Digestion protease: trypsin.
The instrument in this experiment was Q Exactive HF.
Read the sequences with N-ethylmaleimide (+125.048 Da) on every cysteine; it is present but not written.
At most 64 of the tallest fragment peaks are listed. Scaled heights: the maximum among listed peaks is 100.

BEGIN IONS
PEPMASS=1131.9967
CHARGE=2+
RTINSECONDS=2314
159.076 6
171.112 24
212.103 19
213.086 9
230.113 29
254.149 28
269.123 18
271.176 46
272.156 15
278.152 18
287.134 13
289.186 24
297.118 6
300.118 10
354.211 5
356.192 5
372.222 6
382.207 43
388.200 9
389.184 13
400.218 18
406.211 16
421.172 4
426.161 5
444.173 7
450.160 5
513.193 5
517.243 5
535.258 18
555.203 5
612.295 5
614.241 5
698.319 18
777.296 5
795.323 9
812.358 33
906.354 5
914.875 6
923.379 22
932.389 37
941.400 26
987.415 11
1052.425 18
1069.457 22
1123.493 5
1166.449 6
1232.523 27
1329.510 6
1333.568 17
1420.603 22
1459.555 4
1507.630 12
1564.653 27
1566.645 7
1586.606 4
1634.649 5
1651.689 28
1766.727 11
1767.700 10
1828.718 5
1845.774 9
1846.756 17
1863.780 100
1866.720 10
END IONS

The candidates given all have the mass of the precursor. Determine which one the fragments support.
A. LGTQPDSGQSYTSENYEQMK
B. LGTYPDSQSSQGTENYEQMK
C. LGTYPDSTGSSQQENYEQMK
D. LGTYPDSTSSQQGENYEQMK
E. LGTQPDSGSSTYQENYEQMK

E: LGTQPDSGSSTYQENYEQMK. Matched fragment ions of the b and y series: 16 for A, 9 for B, 10 for C, 9 for D and 20 for E.

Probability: 0.99
Fragment matches: 278.152 [y2] | 406.211 [y3] | 535.258 [y4] | 698.319 [y5] | 812.358 [y6] | 941.400 [y7] | 1069.457 [y8] | 1232.523 [y9] | 1333.568 [y10] | 1420.603 [y11] | 1507.630 [y12] | 1564.653 [y13] | 1651.689 [y14] | 1766.727 [y15] | 1863.780 [y16] | 932.389 [y16^2] | 171.112 [b2] | 272.156 [b3] | 400.218 [b4] | 612.295 [b6] | 388.200 [y3-H2O] | 389.184 [y3-NH3] | 517.243 [y4-H2O] | 795.323 [y6-NH3] | 1052.425 [y8-NH3] | 1634.649 [y14-NH3] | 1845.774 [y16-H2O] | 1846.756 [y16-NH3] | 987.415 [y17-H2O^2] | 254.149 [b3-H2O] | 382.207 [b4-H2O] | 372.222 [a4] | 159.076 [GT internal] | 212.103 [TQ-H2O internal] | 213.086 [PD internal] | 230.113 [TQ internal] | 269.123 [GTQ-H2O internal] | 287.134 [GTQ internal] | 300.118 [PDS internal] | 421.172 [YQE internal] | 444.173 [PDSGS internal]